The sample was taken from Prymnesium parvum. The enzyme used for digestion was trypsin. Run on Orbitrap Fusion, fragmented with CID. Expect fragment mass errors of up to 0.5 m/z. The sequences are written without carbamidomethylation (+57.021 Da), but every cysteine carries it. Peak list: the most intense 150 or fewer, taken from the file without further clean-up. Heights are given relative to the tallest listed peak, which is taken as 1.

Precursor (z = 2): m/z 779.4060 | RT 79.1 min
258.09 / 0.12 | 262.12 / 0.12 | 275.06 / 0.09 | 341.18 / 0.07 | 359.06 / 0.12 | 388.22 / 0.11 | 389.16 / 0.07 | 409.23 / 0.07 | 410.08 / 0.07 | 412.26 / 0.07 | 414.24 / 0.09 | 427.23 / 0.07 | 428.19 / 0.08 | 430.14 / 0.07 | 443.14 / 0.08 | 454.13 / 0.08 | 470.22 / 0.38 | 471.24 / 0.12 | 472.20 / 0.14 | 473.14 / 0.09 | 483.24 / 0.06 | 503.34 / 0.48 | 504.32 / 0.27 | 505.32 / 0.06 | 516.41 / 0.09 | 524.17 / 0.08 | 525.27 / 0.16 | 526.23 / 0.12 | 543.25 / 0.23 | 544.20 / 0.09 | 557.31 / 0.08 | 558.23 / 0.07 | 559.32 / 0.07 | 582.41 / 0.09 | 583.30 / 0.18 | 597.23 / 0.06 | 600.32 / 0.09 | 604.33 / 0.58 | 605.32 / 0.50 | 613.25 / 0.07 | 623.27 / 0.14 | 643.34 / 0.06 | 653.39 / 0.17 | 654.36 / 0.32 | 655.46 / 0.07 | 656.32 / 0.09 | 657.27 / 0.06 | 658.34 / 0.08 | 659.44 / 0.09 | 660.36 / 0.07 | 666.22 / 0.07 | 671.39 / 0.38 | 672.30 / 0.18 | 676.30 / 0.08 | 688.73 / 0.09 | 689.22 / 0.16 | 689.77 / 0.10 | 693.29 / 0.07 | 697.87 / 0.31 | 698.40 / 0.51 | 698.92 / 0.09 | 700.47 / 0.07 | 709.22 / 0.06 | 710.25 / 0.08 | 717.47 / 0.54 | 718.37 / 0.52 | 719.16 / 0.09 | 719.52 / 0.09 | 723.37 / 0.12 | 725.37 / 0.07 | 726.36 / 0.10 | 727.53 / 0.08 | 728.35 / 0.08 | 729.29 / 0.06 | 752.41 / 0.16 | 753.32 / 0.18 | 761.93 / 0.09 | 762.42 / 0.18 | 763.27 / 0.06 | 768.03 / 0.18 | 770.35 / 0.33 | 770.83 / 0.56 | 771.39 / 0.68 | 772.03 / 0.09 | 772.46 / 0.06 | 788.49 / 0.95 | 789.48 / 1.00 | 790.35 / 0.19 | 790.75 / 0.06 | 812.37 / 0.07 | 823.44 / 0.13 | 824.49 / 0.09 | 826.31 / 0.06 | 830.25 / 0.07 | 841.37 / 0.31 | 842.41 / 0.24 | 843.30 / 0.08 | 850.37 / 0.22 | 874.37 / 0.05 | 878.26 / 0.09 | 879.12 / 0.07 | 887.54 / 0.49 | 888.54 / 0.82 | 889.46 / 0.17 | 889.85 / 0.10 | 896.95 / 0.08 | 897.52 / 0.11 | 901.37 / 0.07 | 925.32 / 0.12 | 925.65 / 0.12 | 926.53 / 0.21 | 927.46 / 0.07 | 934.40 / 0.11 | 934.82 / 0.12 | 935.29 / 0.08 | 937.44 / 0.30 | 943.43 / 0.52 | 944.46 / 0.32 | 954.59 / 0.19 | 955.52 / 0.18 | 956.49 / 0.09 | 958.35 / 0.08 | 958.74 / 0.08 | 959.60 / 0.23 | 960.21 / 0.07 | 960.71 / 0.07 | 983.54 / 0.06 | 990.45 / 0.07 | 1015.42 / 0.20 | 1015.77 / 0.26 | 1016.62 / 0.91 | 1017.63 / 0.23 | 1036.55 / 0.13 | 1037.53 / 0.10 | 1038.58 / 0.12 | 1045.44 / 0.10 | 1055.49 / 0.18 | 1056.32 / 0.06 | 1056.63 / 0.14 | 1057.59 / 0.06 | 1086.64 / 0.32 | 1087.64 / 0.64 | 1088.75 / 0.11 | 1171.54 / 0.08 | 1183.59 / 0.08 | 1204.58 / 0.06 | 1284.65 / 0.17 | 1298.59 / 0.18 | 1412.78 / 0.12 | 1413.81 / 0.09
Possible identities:
1) LDGGEAGAVALTDIQK, probability 99%
Mods: none | Chemical formula: C66H112N18O25 | Calculated monoisotopic mass: 1556.8046 Da | Matched intensity: 25% | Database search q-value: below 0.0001 | From protein: Cytochrome b561 domain-containing protein (AB1Y20_010067, A0AB34K2Y7) | Position in protein: 732-747 | Residues whose order the peaks leave open: L1-E5, Q15-K16
What each peak is:
258.09 a_3 or y_2-NH3
275.06 y_2
388.22 y_3
454.13 b_5-H2O
472.20 b_5
503.34 y_4
525.27 b_6-H2O
543.25 b_6
544.20 b_6 M+1
600.32 b_7
604.33 y_5
643.34 a_8
653.39 b_8-H2O
671.39 b_8
672.30 b_8 M+1
700.47 y_6-NH3
717.47 y_6
752.41 b_9-H2O
788.49 y_7
823.44 b_10-H2O
841.37 b_10
887.54 y_8
926.53 a_11
954.59 b_11
1055.49 b_12
1056.32 b_12 M+1
1086.64 y_11